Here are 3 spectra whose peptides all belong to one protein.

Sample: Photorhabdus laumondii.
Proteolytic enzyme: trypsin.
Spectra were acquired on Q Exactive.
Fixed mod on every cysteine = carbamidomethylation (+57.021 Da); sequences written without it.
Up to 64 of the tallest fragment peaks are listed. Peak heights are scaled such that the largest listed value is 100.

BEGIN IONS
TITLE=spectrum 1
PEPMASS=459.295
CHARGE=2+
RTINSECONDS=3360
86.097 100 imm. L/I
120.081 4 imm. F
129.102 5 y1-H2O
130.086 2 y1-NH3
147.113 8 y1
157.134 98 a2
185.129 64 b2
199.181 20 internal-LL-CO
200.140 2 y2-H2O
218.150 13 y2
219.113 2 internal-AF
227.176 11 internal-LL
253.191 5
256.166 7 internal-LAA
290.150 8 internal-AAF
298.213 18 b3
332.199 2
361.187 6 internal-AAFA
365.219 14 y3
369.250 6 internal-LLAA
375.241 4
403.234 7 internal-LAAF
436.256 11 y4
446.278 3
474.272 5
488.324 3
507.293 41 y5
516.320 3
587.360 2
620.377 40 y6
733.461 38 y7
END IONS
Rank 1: ALLLAAFAK (99%)

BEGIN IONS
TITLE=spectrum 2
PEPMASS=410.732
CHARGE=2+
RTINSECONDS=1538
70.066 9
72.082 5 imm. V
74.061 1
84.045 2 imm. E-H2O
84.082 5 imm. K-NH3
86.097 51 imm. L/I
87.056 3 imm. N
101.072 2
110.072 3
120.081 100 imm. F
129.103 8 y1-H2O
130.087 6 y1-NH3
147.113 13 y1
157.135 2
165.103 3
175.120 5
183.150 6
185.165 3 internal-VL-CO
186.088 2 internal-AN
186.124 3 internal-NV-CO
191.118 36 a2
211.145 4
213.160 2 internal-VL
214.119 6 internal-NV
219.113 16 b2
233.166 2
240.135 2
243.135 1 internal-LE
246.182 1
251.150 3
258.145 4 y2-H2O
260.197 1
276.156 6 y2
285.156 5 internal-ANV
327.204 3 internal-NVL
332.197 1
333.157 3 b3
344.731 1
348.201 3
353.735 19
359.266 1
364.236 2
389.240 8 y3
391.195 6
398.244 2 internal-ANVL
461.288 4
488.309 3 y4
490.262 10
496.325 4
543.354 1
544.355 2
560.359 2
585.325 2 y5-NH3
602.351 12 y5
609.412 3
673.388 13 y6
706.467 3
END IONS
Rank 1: FANVLEK (99%)

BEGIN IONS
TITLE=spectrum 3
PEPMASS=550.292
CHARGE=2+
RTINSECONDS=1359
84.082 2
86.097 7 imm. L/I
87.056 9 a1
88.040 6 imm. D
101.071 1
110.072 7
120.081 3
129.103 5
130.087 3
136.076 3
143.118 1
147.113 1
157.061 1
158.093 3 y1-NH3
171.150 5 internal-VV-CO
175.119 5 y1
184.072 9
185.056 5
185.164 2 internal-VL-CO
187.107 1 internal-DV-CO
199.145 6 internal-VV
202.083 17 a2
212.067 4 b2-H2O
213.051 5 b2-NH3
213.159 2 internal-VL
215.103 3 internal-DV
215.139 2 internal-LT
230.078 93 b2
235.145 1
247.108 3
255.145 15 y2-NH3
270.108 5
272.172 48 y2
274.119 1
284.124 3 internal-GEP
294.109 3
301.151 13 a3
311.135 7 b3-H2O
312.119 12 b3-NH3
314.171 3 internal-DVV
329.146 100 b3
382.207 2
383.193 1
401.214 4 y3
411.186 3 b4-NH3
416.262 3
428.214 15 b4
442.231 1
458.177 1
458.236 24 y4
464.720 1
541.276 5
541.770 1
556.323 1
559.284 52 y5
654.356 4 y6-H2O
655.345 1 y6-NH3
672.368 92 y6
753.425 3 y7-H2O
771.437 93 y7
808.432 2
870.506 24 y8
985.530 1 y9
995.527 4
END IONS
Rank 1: NDVVLTGEPR (99%)

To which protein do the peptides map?
3-phosphoshikimate 1-carboxyvinyltransferase (aroA, Q7N6D5).

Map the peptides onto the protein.
ALLLAAFAK (28-36), NDVVLTGEPR (111-120), FANVLEK (276-282).

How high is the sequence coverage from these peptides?
In residues: 26 of 428, or 6%.